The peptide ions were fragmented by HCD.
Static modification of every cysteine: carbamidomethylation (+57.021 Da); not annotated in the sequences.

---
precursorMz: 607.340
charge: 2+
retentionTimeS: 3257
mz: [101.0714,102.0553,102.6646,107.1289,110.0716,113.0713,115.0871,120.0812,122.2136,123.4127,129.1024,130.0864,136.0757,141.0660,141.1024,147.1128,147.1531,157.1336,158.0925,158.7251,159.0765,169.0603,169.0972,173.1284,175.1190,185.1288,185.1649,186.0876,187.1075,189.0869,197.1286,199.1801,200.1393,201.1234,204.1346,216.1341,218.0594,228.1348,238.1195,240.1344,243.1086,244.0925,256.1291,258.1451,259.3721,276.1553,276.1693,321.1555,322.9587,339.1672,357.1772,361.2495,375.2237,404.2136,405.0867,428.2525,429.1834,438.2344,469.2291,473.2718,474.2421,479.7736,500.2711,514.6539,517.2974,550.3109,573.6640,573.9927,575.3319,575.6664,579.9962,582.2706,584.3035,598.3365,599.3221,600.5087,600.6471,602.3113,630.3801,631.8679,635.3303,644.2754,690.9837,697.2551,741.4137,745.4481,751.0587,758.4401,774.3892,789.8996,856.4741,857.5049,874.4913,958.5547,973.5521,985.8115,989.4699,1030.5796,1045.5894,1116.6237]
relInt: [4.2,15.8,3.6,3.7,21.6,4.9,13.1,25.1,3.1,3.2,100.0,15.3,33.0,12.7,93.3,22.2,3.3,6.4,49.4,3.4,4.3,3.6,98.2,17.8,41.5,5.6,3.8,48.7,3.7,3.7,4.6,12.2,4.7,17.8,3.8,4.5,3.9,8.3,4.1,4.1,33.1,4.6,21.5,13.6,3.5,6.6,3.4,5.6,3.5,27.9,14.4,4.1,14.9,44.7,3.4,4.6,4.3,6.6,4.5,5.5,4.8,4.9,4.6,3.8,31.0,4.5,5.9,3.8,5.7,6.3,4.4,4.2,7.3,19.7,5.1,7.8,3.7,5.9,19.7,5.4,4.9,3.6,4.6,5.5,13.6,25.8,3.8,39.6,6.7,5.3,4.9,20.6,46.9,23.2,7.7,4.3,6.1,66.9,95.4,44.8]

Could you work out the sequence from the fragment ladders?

Given a precursor m/z of 607.340 and a charge of 2+, the neutral mass equals 1212.665 Da.

y series | from C-terminus | start H2O + H+ (19.018):
y1 147.1128: +128.0950 = K
y2 276.1553: +129.0425 = E
y ion 404.2136: +128.0583 = perhaps Q, or A + G (order unknown)
y ion 517.2974: +113.0838 = L/I
y ion 630.3801: +113.0827 = L/I
y ion 758.4401: +128.0600 = Q
y ion 857.5049: +99.0648 = V
y ion 958.5547: +101.0498 = T
y ion 1045.5894: +87.0347 = S
y ion 1116.6237: +71.0343 = A
Final y -> MH+: 97.05 = P

We read the b series from the N-terminus, starting from a proton (1.007):
b2 169.0972: +168.0899 = perhaps A + P (order unknown)
b3 256.1291: +87.0319 = S
b4 357.1772: +101.0481 = T
b6 584.3035: +227.1263 = perhaps A + R, or L/I + N, or Q + V (order unknown)

From these steps alone: PASTVQLL<128.0583>EK. L stands for leucine or isoleucine, which have the same mass.

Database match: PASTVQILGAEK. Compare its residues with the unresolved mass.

128.0583 Da is GA, whose residues add up to 128.059.
Peptide mass: 1212.671 Da (calculated).

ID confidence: 0.90
Peak identities:
101.07  imm Q
102.06  imm E
129.10  y1-H2O
130.09  y1-NH3
141.07  int AS-H2O
141.10  a2
147.11  y1
159.08  int AS
169.10  b2
173.13  int TV-CO
189.09  int ST
201.12  int TV
228.13  a3
238.12  b3-H2O
256.13  b3
258.15  y2-H2O
276.16  y2
339.17  b4-H2O
357.18  b4
404.21  y4
438.23  b5-H2O
500.27  y5-NH3
517.30  y5
584.30  b6
598.34  prec-H2O(2+)
630.38  y6
741.41  y7-NH3
758.44  y7
857.50  y8
958.55  y9
1045.59  y10
1116.62  y11